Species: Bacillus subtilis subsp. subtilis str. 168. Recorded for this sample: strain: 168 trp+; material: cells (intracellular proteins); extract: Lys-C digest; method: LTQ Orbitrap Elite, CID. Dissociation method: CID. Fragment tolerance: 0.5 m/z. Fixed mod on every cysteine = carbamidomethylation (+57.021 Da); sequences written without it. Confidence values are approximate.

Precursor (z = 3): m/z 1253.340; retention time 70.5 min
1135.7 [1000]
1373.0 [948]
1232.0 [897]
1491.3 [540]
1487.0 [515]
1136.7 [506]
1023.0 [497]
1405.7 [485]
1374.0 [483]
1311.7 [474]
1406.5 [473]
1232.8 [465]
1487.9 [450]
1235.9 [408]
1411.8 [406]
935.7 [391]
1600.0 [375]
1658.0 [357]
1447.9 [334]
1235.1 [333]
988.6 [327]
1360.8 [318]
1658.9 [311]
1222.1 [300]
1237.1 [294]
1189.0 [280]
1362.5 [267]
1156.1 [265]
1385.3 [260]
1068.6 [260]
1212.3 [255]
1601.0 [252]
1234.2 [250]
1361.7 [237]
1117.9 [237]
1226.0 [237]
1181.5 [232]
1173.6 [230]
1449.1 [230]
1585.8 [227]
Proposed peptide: not identified
Precursor neutral mass: 3756.998 Da